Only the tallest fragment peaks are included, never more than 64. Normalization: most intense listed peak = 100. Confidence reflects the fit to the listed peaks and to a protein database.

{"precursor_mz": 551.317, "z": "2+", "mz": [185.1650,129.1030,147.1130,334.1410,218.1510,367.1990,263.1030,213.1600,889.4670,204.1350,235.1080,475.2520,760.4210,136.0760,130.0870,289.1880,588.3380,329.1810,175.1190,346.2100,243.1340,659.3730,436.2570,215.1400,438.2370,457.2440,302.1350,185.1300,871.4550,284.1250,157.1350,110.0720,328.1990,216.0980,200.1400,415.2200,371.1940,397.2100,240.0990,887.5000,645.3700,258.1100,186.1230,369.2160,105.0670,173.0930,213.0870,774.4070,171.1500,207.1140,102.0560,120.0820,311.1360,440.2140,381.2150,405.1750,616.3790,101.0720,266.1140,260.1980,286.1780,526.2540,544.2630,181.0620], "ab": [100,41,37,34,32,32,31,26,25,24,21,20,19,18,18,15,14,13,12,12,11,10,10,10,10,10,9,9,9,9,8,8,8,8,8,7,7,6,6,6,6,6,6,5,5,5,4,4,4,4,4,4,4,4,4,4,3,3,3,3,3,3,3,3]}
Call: VIETAIEQAK
How sure: probable, 90%
Not ruled out: none
Chemical formula: C48H84N12O17; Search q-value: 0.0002; Protein: RNA binding effector protein Scp160 (NCU03897, V5IM50); Location: 1192-1201; Measured neutral mass: 1100.619 Da; Order not fixed by the main ion series: V1-I2
Matched peaks: 185.1650 (a2), 129.1030 (y1-H2O), 147.1130 (y1), 218.1510 (y2), 213.1600 (b2), 889.4670 (y8), 475.2520 (y4), 760.4210 (y7), 130.0870 (y1-NH3), 588.3380 (y5), 329.1810 (y3-NH3), 346.2100 (y3), 243.1340 (IE internal), 659.3730 (y6), 215.1400 (IE-CO internal), 457.2440 (y4-H2O), 302.1350 (ETA internal), 185.1300 (AI internal), 871.4550 (y8-H2O), 284.1250 (ETA-H2O internal), 157.1350 (AI-CO internal), 328.1990 (y3-H2O), 200.1400 (y2-H2O), 415.2200 (IETA internal), 371.1940 (IEQ internal), 240.0990 (EQ-H2O internal), 258.1100 (EQ internal), 173.0930 (TA internal), 102.0560 (immonium E), 101.0720 (immonium Q), 286.1780 (TAI internal)

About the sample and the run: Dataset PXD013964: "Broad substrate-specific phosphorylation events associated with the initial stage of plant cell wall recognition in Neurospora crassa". Species sampled: Neurospora crassa. Conditions of this sample: strain: FGSC 2489; genotype: wild type; medium: Vogel's salts, pre-grown on 2% sucrose; treatment: cellobiose; dose: 0.5%; time: 2 minute. Proteolysis was carried out with trypsin. MS used: Q Exactive.